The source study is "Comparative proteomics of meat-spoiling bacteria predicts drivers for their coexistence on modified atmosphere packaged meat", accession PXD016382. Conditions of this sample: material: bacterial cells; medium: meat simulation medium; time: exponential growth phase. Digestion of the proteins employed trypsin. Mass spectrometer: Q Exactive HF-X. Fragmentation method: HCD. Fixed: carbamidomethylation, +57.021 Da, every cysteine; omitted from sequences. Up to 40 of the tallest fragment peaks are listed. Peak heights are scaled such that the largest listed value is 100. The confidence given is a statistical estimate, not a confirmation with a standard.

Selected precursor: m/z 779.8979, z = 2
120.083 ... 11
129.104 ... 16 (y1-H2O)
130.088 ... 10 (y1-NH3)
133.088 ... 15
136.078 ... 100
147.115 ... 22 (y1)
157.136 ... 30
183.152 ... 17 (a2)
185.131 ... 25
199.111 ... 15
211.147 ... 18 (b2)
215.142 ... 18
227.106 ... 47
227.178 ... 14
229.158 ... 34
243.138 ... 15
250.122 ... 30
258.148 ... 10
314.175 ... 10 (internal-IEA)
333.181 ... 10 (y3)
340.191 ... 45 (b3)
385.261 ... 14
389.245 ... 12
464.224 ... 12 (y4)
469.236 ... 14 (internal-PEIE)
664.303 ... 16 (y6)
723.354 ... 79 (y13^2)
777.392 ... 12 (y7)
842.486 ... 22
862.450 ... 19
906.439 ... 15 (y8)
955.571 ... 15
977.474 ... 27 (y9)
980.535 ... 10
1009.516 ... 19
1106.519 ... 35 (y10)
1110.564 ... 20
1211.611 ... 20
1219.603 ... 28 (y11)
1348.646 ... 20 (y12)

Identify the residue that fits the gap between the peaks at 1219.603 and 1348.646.
The gap is 129.043, which matches glutamate (E), residue mass 129.043.

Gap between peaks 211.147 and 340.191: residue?
The gap is 129.044, which matches glutamate (E), residue mass 129.043.

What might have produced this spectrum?
IPEIEAEIAEMADK, almost certain

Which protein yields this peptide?
Phosphate-specific transport system accessory protein PhoU (phoU, A0AAW9K502, Carnobacterium maltaromaticum), residues 113 to 126.

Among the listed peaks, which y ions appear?
y1, y3, y4, y6, y7, y8, y9, y10, y11, y12 and y13.

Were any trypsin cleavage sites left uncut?
No missed cleavages.

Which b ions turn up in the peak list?
b2 and b3.